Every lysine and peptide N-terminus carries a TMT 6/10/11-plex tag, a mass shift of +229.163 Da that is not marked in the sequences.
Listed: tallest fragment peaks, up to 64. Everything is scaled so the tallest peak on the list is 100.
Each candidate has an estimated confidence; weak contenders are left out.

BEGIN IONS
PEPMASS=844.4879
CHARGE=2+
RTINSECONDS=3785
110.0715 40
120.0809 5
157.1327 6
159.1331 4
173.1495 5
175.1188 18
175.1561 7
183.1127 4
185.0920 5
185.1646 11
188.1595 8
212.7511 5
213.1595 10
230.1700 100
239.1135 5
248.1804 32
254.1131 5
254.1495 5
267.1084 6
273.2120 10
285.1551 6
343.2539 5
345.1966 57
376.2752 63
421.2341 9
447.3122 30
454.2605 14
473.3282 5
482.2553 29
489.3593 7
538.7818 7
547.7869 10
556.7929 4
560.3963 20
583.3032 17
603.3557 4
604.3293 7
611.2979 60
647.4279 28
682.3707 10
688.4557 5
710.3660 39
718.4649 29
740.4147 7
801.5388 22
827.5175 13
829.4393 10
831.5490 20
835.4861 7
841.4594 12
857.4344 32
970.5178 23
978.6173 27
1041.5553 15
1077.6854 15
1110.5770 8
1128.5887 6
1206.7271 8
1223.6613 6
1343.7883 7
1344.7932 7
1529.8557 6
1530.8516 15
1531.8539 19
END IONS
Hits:
1) DHEVFLASLAK | high
Error: -5.8 ppm
Explained intensity: 71%
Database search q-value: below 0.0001
Protein: Spectrin alpha, erythrocytic 1 (SPTA1, F6ZK25)
Location: 2073-2083
Taxon: Equus caballus
Neutral mass: 1686.961 Da
Annotation: tag ion 230.17; y1 376.28; b3 611.30; b1 345.20; immonium H 110.07; b4 710.37; b5 857.43; y2 447.31; y5 718.46; b2 482.26; y4 647.43; y7 978.62; b6 970.52; y6 831.55; y3 560.40; a3 583.30; y8 1077.69; b7 1041.56; a2 454.26; a5 829.44; a4 682.37; y9 1206.73; b8-H2O 1110.58; y10 isotope 1344.79; y10 1343.79; p-H2O++ 835.49; int. HE 267.11; b8 1128.59; b9-H2O 1223.66; int. HE-CO 239.11; immonium F 120.08

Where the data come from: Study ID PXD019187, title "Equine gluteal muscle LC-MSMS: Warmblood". The specimen is from Equus caballus. Experimental condition: strain: Warmblood; material: gluteus medius muscle; mixed groups: myofibrillar myopathy and control horses in one TMT10 set; extract: RIPA buffer protein extract, tryptic peptides. The proteins had been digested by trypsin. Run on Q Exactive HF.